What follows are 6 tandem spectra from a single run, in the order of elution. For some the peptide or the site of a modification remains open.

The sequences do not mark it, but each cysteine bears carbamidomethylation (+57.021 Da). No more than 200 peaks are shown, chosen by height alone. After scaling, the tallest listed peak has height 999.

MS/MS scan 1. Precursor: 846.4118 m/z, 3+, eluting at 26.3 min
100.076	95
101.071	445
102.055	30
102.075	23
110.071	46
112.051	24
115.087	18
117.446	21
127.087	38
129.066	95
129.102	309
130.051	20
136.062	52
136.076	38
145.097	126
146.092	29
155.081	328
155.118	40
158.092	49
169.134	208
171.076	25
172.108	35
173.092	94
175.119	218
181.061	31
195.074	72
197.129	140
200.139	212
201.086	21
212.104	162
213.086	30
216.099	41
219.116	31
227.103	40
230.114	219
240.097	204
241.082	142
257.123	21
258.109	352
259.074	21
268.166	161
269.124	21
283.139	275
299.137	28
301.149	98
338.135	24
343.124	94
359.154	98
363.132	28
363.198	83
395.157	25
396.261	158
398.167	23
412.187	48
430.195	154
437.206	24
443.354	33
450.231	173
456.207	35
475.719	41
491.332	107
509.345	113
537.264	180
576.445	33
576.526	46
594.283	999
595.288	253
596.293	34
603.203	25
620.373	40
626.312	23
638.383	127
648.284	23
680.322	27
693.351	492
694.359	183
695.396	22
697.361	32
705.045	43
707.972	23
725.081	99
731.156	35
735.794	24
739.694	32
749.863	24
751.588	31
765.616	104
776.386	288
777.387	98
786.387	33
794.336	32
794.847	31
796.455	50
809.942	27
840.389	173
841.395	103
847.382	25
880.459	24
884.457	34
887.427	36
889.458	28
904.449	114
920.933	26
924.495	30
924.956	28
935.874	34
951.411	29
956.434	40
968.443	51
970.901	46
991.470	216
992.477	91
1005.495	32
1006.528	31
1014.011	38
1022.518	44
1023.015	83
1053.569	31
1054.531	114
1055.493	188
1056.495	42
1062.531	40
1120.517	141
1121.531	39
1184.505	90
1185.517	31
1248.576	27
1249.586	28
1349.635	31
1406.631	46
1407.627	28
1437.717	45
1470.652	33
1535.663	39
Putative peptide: ATQEPVAKIEGTQESQM[+15.9949]VGSSSTR
Reliability: secure
Competing matches: none
PTMs: oxidation on M17; Theoretical neutral mass: 2536.2075 Da; Matched intensity: 71%; Stretches of unproven order: A1-T2, P5-V6, K8-E10, G11-Q13, S22-T23
Fragment matches: 594.28: y(6); 693.35: y(7); 101.07: imm(Q); 258.11: internal QE; 155.08: b(2)-18; 776.39: b(15)-18^2; 283.14: b(3)-18; 595.29: y(6) 13C; 230.11: internal TQ; 175.12: y(1); 200.14: internal AK; 169.13: internal PV-28; 240.10: internal QE-18; 1055.49: y(10); 694.36: y(7) 13C; 537.26: y(5); 450.23: y(4); 840.39: y(8); 212.10: internal TQ-18; 268.17: internal PVA; 396.26: internal PVAK; 430.20: b(4); 1120.52: y(11)-64; 197.13: internal PV; 638.38: internal PVAKIE; 145.10: a(2); 904.45: y(9)-64; 1054.53: y(20)^2; 509.35: internal PVAKI; 841.40: y(8) 13C; 301.15: b(3); 359.15: internal TQE; 173.09: b(2); 1184.51: y(11); 363.20: y(3); 1023.02: y(20)-64^2 13C; 968.44: y(9); 158.09: y(1)-17; 412.19: b(4)-18; 1022.52: y(20)-64^2; 1056.50: y(10) 13C; 216.10: internal SQ; 475.72: y(9)-18^2; 227.10: internal EP; 456.21: internal TQEP; 596.29: y(6) 13C2; 1470.65: y(14); 697.36: b(7); 1349.64: y(13)-64; 1185.52: y(11) 13C; 102.06: imm(E); 951.41: y(9)-17; 1249.59: y(12)-64 13C; 363.13: internal SQM[+15.9949]; 1248.58: y(12)-64; 680.32: b(7)-17; 920.93: y(17)^2; 648.28: y(12)-17^2; 102.08: imm(Q) 13C; 626.31: b(6)

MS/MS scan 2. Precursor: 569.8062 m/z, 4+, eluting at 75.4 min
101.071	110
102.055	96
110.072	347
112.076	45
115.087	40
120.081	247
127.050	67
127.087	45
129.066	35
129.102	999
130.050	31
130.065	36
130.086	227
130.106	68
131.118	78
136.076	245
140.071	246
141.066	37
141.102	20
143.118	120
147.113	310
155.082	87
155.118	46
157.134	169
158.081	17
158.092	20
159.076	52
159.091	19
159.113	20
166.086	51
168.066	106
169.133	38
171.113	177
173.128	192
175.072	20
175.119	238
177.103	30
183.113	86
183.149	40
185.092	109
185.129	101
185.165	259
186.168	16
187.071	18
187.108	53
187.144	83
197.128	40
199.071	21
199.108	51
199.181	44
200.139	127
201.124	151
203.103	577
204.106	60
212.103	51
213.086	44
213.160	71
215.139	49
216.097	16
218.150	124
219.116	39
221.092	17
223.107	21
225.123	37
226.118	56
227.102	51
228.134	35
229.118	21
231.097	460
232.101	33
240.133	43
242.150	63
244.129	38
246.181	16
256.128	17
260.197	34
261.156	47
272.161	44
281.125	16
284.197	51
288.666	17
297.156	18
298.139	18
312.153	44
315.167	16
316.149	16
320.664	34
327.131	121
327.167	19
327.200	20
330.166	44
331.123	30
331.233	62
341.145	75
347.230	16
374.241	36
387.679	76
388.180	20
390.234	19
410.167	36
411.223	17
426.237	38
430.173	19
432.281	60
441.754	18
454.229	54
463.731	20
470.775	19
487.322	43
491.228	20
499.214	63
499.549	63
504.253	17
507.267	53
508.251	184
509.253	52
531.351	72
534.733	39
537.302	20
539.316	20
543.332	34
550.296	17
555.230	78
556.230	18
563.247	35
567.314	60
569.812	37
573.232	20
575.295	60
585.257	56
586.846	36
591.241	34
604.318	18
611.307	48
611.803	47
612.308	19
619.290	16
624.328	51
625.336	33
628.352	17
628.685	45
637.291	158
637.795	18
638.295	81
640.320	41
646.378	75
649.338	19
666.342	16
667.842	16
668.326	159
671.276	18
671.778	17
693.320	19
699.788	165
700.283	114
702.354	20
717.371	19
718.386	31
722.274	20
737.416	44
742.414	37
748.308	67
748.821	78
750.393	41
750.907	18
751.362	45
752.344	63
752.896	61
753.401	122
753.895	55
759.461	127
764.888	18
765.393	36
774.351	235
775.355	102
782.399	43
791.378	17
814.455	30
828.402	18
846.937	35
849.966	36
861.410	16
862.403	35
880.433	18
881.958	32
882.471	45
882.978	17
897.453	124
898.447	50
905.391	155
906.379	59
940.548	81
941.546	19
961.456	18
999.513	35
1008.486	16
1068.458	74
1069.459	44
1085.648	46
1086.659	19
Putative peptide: TEVALAKDM[+15.9949]ESPTKLDVTLAK
Reliability: secure
Competing matches: none
PTMs: oxidation on M9; Theoretical neutral mass: 2275.1981 Da; Matched intensity: 30%; Stretches of unproven order: T1-E2, A4-L5, A6-K7, D8-E10, P12-K14
Fragment matches: 129.10: y(1)-18; 203.10: a(2); 231.10: b(2); 147.11: y(1); 130.09: y(1)-17; 201.12: y(2)-17; 200.14: y(2)-18; 759.46: y(7); 218.15: y(2); 102.06: imm(E); 646.38: y(6); 531.35: y(5); 331.23: y(3); 204.11: a(2) 13C; 432.28: y(4); 567.31: b(6)-18; 284.20: internal VAL; 1085.65: y(10); 213.09: b(2)-18; 312.15: b(3)-18; 330.17: b(3); 782.40: y(14)^2; 586.85: y(11)^2; 849.97: y(16)-64^2; 543.33: y(10)^2; 232.10: b(2) 13C; 881.96: y(16)^2; 327.20: internal PTK; 1086.66: y(10) 13C; 298.14: internal DVT-18; 316.15: internal DVT; 315.17: internal AKD

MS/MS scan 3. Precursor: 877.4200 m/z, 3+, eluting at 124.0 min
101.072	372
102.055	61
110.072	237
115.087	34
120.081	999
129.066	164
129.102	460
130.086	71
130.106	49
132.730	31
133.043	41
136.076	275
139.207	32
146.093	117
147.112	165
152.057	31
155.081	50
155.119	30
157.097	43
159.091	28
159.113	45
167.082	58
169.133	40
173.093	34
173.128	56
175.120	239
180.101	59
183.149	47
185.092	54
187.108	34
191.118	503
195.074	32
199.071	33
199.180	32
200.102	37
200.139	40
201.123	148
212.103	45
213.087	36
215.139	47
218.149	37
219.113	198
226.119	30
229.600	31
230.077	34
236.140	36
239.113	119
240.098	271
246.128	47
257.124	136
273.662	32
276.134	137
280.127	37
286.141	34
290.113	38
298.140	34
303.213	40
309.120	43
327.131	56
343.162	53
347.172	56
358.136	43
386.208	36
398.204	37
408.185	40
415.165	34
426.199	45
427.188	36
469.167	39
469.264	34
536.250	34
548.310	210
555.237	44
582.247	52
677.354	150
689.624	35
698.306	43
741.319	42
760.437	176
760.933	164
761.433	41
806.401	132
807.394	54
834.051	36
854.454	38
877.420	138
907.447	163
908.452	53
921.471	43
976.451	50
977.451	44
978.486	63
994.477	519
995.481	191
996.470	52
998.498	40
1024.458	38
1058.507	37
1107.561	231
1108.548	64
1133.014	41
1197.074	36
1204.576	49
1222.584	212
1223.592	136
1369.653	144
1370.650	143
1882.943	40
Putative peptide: AFQQSVEQDNLFDISTEEGSTKR at M+1
Reliability: probable
Competing matches: none
PTMs: none; Theoretical neutral mass: 2628.2304 Da; Matched intensity: 54%; Stretches of unproven order: A1-F2, Q4-L11, G19-T21
Fragment matches: 120.08: imm(F); 994.48: y(9); 191.12: a(2); 101.07: imm(Q); 175.12: y(1); 1107.56: y(10); 1222.58: y(11); 548.31: y(5); 219.11: b(2); 995.48: y(9) 13C; 907.45: y(8); 677.35: y(6); 201.12: internal IS; 1369.65: y(12); 1370.65: y(12) 13C; 276.13: internal FQ; 1223.59: y(11) 13C; 257.12: internal QQ; 806.40: y(7); 102.06: imm(E); 347.17: b(3); 173.13: internal IS-28; 343.16: internal DNL; 908.45: y(8) 13C; 976.45: y(9)-18; 1204.58: y(11)-18; 159.11: internal SV-28; 977.45: y(9)-18 13C; 358.14: internal QDN; 1133.01: y(20)-18^2; 303.21: y(2); 1197.07: y(21)-18^2; 230.08: internal DN; 187.11: internal SV

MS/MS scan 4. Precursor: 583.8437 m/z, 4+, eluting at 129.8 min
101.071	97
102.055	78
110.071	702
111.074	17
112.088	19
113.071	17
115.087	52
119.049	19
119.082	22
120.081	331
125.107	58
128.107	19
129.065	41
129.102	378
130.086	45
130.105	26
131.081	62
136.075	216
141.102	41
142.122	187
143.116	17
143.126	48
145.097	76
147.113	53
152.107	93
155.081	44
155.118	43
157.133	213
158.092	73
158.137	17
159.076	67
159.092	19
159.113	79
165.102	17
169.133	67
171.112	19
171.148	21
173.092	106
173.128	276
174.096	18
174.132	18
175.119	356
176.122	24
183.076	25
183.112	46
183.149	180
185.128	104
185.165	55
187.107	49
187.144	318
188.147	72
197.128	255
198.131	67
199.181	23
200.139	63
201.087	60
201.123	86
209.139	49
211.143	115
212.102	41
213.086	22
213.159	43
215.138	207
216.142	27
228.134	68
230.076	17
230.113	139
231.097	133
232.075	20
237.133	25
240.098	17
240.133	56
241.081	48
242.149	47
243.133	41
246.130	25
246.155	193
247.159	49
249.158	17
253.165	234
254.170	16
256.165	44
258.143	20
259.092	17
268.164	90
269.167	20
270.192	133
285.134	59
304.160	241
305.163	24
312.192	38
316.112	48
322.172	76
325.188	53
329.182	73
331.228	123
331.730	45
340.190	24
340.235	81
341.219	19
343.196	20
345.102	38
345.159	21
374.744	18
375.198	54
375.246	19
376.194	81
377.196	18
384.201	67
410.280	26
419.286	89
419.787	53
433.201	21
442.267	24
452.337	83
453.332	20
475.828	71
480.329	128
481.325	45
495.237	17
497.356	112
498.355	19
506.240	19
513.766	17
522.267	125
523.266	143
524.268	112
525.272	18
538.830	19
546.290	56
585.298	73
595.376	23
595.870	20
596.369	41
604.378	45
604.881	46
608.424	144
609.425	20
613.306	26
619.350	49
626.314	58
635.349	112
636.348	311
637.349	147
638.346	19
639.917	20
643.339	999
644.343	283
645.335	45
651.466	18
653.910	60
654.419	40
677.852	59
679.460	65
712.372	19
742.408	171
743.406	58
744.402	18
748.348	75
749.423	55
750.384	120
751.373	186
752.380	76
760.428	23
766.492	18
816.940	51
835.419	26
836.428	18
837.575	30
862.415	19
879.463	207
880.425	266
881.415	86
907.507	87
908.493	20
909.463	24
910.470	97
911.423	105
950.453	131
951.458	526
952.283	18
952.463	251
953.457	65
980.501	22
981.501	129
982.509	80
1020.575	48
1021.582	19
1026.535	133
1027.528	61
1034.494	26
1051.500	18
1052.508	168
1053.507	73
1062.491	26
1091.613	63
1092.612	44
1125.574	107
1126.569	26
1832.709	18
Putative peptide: IRPIKASVITQVFHVPLEER
Reliability: secure
Competing matches: none
PTMs: none; Theoretical neutral mass: 2331.3427 Da; Matched intensity: 35%; Stretches of unproven order: I1-R2, P3-I4, V8-I9, T10-Q11
Fragment matches: 643.34: y(5); 110.07: imm(H); 175.12: y(1); 120.08: imm(F); 644.34: y(5) 13C; 304.16: y(2); 253.17: b(2)-17; 879.46: y(7); 742.41: y(6); 608.42: b(5); 270.19: b(2); 1026.54: y(8); 480.33: b(4); 331.23: b(6)-18^2; 101.07: imm(Q); 452.34: a(4); 340.24: b(6)^2; 102.06: imm(E); 322.17: y(5)^2; 158.09: y(1)-17; 329.18: internal TQV; 384.20: internal VFH; 679.46: b(6); 653.91: b(12)^2; 677.85: y(11)^2; 743.41: y(6) 13C; 626.31: y(5)-17; 546.29: y(4); 240.13: internal ASV-18; 325.19: internal ITQ-18; 604.88: b(11)^2 13C; 331.73: b(6)-18^2 13C; 604.38: b(11)^2; 256.17: b(7)^3; 442.27: internal VITQ; 176.12: y(1) 13C; 305.16: y(2) 13C; 595.38: b(11)-18^2; 433.20: y(3); 258.14: internal ASV; 343.20: internal ITQ; 609.43: b(5) 13C; 112.09: imm(R-17); 374.74: b(7)-18^2; 766.49: b(7); 651.47: a(6); 744.40: y(6) 13C2; 513.77: y(8)^2; 111.07: imm(H) 13C; 254.17: b(2)-17 13C

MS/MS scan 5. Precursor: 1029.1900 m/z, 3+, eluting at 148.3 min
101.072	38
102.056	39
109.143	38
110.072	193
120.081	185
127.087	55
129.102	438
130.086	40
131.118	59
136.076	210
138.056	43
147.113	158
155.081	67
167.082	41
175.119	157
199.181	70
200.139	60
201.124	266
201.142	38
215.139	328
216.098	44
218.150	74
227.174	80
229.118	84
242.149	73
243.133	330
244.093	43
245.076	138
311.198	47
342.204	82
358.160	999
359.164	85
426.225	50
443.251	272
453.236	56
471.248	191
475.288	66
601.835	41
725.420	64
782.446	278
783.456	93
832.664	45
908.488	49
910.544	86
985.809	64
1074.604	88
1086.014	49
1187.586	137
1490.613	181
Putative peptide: LEDLLQDAQDEKEQLNEYKGHLSGLAK at M+1
Reliability: uncertain
Competing matches: LEDLLQDAQDEKEQLN[+0.9840]EYKGHLSGLAK (outside chance); LEDLLQDAQDEKEQ[+0.9840]LNEYKGHLSGLAK (outside chance)
Fragment matches under the best match: 358.16: b(3); 129.10: y(1)-18; 243.13: b(2); 215.14: a(2); 782.45: y(8); 443.25: a(4); 201.12: y(2)-17; 136.08: imm(Y); 110.07: imm(H); 471.25: b(4); 147.11: y(1); 245.08: internal ED; 783.46: y(8) 13C; 910.54: y(9); 359.16: b(3) 13C; 229.12: internal DL; 342.20: internal DLL; 227.17: internal LL; 218.15: y(2); 242.15: internal LQ; 199.18: internal LL-28; 475.29: y(5); 725.42: y(7); 200.14: y(2)-18; 453.24: b(4)-18; 216.10: internal QD-28; 244.09: internal QD; 601.84: y(11)^2; 130.09: y(1)-17; 102.06: imm(E); 101.07: imm(Q)

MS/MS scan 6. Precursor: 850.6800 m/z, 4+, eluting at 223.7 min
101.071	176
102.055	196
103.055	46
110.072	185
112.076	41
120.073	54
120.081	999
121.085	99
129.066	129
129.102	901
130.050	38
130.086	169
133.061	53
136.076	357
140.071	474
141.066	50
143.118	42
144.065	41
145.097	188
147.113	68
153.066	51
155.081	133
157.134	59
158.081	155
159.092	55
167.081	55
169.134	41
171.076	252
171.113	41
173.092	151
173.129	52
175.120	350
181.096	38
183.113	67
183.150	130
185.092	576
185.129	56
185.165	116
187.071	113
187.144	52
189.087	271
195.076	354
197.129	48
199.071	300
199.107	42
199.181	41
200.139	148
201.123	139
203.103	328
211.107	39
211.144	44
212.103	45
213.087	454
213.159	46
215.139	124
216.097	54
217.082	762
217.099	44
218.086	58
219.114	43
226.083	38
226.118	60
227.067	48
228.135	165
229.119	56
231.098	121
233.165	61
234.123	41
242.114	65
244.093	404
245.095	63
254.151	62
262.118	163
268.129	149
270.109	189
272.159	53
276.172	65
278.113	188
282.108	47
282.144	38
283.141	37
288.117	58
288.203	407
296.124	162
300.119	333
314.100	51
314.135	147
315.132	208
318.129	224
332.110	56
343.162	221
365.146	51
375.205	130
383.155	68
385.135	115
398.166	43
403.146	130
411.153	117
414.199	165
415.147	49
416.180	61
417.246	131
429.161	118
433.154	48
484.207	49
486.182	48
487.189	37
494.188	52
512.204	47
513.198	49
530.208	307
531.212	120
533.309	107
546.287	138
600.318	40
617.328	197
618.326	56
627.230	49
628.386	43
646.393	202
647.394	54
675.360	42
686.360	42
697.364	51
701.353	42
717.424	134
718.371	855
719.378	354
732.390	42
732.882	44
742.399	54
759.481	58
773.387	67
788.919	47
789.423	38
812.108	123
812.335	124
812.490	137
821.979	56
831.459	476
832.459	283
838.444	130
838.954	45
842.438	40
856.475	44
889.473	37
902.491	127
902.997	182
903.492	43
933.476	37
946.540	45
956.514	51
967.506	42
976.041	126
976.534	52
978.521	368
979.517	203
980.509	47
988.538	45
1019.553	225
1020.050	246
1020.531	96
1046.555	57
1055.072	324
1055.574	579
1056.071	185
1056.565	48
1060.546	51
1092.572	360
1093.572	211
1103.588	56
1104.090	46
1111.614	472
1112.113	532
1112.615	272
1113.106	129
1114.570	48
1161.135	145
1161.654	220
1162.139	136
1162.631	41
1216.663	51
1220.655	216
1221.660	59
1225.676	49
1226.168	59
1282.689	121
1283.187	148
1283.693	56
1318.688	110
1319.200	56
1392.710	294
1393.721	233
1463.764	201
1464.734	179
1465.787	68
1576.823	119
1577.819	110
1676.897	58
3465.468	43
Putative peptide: ETTDTDTADQVIASFKVLAGDKNFITAEELR at M+1
Reliability: probable
Competing matches: none
PTMs: none; Theoretical neutral mass: 3397.6889 Da; Matched intensity: 66%; Stretches of unproven order: E1-T2, T3-A8, D9-Q10, G20-D21
Fragment matches: 120.08: imm(F); 718.37: y(6); 217.08: internal TD; 1055.57: y(19)^2 13C; 1112.11: y(20)^2 13C; 831.46: y(7); 1111.61: y(20)^2; 213.09: b(2)-18; 288.20: y(2); 244.09: internal DQ; 978.52: y(8); 1092.57: y(9); 719.38: y(6) 13C; 175.12: y(1); 300.12: internal TTD-18; 203.10: a(2); 1055.07: y(19)^2; 530.21: b(5)-18; 199.07: internal TD-18; 1392.71: y(12); 832.46: y(7) 13C; 1112.62: y(20)^2 13C2; 189.09: internal TD-28; 1020.05: y(18)^2 13C; 1393.72: y(12) 13C; 1019.55: y(18)^2; 318.13: internal TTD; 343.16: internal DQV; 1220.66: y(10); 1093.57: y(9) 13C; 315.13: internal ADQ; 979.52: y(8) 13C; 1463.76: y(13); 617.33: y(5); 102.06: a(1); 270.11: internal DTA-18; 145.10: internal TA-28; 1056.07: y(19)^2 13C2; 903.00: y(16)^2 13C; 101.07: imm(Q); 228.14: internal QV; 414.20: internal ADQV; 262.12: internal NF; 173.09: internal TA; 200.14: internal QV-28; 1283.19: y(23)^2 13C; 314.14: b(3)-18; 1161.14: y(21)^2; 546.29: y(4); 155.08: internal TA-18; 417.25: y(3); 838.44: y(15)^2; 375.21: internal NFI; 403.15: internal DTAD; 129.07: internal AG; 902.49: y(16)^2; 976.04: y(17)^2; 215.14: internal IT; 1282.69: y(23)^2; 231.10: b(2); 531.21: b(5)-18 13C; 1576.82: y(14); 429.16: b(4)-18; 185.17: internal VI-28; 187.07: internal AD; 1318.69: y(11)-17; 1577.82: y(14) 13C; 121.09: imm(F) 13C; 276.17: internal FK; 245.10: internal DQ 13C; 254.15: internal IAS-18; 416.18: internal TADQ; 1221.66: y(10) 13C; 157.13: internal IA-28; 288.12: internal DTA; 218.09: internal TD 13C; 1046.56: y(19)-17^2; 1283.69: y(23)^2 13C2; 332.11: internal DTD; 618.33: y(5) 13C; 185.13: internal IA; 216.10: internal DQ-28; 272.16: internal IAS; 187.14: internal IT-28; 314.10: internal DTD-18; 1216.66: y(22)-17^2; 433.15: internal TDTD; 1056.57: y(19)^2 13C3; 197.13: internal IT-18; 788.92: y(14)^2; 213.16: internal VI; 903.49: y(16)^2 13C2; 967.51: y(17)-17^2; 701.35: y(6)-17; 732.39: y(13)^2; 234.12: internal NF-28; 789.42: y(14)^2 13C

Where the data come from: In terms of species, the sample is from Homo sapiens. Conditions of this sample: material: primary fibroblasts; treatment: untreated control; extract: nuclear protein fraction; method: LC-MS/MS Q Exactive, data-dependent, label-free. The proteins had been digested by trypsin. The spectra were recorded with HCD fragmentation.